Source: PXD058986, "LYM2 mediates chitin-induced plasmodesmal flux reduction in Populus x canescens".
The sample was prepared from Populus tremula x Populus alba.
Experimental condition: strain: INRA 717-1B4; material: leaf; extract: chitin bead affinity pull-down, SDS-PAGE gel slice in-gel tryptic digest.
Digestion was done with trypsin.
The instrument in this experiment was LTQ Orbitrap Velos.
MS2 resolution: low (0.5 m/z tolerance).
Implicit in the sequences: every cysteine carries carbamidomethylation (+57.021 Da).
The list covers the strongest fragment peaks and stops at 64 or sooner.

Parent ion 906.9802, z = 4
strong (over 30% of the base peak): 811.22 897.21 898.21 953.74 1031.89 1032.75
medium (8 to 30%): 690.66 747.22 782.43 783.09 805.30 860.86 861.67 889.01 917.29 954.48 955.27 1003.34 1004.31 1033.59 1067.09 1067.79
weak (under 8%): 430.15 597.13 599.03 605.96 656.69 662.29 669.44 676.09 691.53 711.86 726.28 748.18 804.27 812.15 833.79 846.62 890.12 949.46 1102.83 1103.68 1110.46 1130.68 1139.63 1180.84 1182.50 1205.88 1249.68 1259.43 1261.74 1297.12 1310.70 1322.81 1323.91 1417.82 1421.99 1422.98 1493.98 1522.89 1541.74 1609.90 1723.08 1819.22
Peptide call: AILLADM(ox)AHISGLVAAGVIPSPFEYADVVTTTTHK, probability 90%
Chemical formula: C164H262N40O50S; Monoisotopic mass: 3623.8909 Da; Mass error: +0.2 ppm; Matched intensity: 56%; Bonds covered: 8 of 34; Neutral mass: 3623.892 Da; Order not shown by the fragments: A1-L13, P20-S21, P22-K35
Ions assigned: 726.28 (b7-18) | 747.22 (b15^2) | 782.43 (b16^2) | 805.30 (y14^2) | 811.22 (b17^2) | 860.86 (b18^2) | 897.21 (y16^2) | 917.29 (b19^2) | 953.74 (y17^2) | 1003.34 (y18^2) | 1031.89 (y19^2) | 1067.09 (y20^2) | 1102.83 (y21^2) | 1322.81 (b13) | 1421.99 (b14)